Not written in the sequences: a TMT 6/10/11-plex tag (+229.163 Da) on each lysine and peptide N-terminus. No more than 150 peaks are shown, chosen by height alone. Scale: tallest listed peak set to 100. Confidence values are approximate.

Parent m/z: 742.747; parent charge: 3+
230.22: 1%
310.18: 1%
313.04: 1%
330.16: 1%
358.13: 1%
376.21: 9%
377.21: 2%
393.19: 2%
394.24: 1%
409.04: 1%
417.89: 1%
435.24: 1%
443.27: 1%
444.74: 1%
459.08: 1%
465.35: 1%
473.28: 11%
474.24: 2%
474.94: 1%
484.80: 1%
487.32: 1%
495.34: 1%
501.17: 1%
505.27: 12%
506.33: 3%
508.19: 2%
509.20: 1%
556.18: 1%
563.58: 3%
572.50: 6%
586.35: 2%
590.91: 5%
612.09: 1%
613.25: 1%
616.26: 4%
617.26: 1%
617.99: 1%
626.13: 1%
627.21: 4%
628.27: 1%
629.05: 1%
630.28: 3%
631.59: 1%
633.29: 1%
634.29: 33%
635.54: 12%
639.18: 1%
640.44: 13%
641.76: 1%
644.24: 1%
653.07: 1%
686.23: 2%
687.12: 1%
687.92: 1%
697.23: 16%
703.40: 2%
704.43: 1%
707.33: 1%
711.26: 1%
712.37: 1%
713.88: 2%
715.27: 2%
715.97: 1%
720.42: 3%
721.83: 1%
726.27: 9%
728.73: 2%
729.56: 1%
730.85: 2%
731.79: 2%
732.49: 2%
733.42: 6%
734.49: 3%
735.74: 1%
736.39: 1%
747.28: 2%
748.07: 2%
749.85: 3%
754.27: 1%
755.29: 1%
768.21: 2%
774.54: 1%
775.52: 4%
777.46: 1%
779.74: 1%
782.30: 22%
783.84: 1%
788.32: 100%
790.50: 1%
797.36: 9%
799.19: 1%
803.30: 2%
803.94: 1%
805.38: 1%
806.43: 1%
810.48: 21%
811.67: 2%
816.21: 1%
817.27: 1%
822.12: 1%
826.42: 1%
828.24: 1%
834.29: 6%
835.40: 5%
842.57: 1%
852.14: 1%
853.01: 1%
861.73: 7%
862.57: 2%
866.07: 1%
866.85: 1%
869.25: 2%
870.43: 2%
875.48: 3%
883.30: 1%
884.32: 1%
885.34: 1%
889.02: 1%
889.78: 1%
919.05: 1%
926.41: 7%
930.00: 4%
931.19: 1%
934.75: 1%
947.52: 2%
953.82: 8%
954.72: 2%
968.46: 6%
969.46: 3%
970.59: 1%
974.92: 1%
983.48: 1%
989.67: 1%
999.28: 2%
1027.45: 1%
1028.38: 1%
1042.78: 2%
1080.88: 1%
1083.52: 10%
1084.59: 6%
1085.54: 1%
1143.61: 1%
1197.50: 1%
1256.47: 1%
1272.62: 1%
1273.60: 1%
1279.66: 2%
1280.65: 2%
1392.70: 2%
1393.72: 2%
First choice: YYAIEVDPVLTVEEK (confidence 0.99)
Mods: only the fixed ones; Molecular formula: C98[13C]8H166N18[15N]2O31; Theoretical neutral mass: 2225.2237 Da; Share of listed intensity explained: 52%; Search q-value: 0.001; Protein match: Cytosolic 5'-nucleotidase 3A (NT5C3A, Q9H0P0); Residues: 131-145; Measured neutral mass: 2225.219 Da; Order taken from the database: Y2-A3, I4-V6
Matched peaks: y1 376.21; y2 505.27; y3 634.29; y4 733.42; y5 834.29; y8++ 572.50; b1 393.19; b3 627.21; b6 968.46; b7 1083.52; b8++ 590.91; b9 1279.66; b9++ 640.44; b10++ 697.23; b11++ 747.28; b12++ 797.36; y3-H2O 616.26; y4-H2O 715.27; b12-H2O++ 788.32; y1 13C 377.21; b1 13C 394.24; y2 13C 506.33; y3-H2O 13C 617.26; b3 13C 628.27; y4 13C 734.49; b6 13C 969.46; b7 13C 1084.59

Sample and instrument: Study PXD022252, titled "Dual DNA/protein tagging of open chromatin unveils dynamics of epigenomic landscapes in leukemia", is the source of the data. The sample derives from Homo sapiens. Biotin-labelled nuclear lysates enriched on streptavidin beads, on-bead LysC/trypsin digestion, TMT labelling, pooling, basic reversed-phase fractionation into 24 fractions; nanoLC on Accucore C18, Orbitrap Fusion with SPS-MS3 TMT quantification. Recorded for this sample: material: nuclear lysate; extract: streptavidin enrichment of biotin-tagged chromatin proteins. The protease here was trypsin. The peptide ions were fragmented by CID; the mass spectrometer was LTQ Orbitrap. Expect fragment mass errors of up to 0.5 m/z.